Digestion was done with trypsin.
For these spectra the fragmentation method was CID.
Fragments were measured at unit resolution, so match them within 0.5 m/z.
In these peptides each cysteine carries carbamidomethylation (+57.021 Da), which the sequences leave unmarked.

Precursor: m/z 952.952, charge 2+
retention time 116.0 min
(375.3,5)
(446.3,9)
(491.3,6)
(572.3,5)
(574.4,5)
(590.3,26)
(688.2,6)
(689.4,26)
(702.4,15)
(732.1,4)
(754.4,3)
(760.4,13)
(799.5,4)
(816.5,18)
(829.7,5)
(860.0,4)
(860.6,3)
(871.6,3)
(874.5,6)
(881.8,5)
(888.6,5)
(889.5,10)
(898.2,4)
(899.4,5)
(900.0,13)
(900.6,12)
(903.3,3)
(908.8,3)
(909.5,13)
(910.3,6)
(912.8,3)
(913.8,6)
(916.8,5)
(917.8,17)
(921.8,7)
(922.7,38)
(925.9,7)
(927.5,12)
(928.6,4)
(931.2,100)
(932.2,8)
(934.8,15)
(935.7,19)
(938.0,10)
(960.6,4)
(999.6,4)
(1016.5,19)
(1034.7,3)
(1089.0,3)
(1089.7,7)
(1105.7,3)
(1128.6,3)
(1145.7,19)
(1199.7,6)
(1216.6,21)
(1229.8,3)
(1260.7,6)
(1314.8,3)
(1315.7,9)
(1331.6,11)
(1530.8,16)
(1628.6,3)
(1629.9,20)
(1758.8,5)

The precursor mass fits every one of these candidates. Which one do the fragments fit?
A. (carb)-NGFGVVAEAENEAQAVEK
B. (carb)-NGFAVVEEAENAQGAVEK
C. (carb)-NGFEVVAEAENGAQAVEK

The answer is C. b and y ions matched in the spectrum: 12 for A, 14 for B and 22 for C.

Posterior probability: 90%
Explained peaks:
375.3  y3
446.3  y4
491.3  b4
572.3  b5-H2O
574.4  y5
590.3  b5
689.4  b6
702.4  y7
760.4  b7
799.5  y8-NH3
816.5  y8
871.6  b8-H2O
874.5  y17 2+
889.5  b8
927.5  y9-H2O
960.6  b9
1016.5  y10
1089.7  b10
1128.6  y11-NH3
1145.7  y11
1216.6  y12
1260.7  b12
1315.7  y13
1331.6  b13
1530.8  b15
1629.9  b16
1758.8  b17